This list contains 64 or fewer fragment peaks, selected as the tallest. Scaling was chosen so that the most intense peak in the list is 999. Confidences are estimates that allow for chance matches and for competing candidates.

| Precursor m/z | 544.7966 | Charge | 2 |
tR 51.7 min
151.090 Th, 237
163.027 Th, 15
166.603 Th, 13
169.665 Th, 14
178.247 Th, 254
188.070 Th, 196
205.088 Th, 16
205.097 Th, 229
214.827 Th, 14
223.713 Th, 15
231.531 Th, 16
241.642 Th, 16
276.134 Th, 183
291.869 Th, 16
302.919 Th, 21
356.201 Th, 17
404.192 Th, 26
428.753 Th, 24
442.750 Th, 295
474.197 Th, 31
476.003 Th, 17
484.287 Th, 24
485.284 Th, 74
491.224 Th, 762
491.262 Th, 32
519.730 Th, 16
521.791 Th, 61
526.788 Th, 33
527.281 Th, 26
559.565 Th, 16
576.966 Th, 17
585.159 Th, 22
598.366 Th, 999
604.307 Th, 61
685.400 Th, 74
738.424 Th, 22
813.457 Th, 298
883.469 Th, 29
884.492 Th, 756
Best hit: RSQLISQAW
Confidence: 99%
Formula: C48H77N15O14 | Share of listed intensity explained: 76% | Bonds covered: 5 of 8 | Taxon: Homo sapiens
Fragment assignments:
m/z 205.097: y1
m/z 276.134: y2
m/z 404.192: y3
m/z 442.750: b8^2
m/z 474.197: y4-NH3
m/z 485.284: b4
m/z 491.224: y4
m/z 598.366: b5
m/z 604.307: y5
m/z 685.400: b6
m/z 813.457: b7
m/z 884.492: b8

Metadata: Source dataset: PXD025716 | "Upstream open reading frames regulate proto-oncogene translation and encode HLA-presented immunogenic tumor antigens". Sample source (organism): Homo sapiens. Experimental condition: material: CD34-enriched hematopoietic progenitor cells from mobilized blood; clinical group: benign (no hematological malignancy); extract: HLA class I peptides (W6/32 immunoaffinity); method: nano-LC-MS/MS, Orbitrap Fusion Lumos, CID, positive. The samples were not digested with a protease. Fragmented using CID.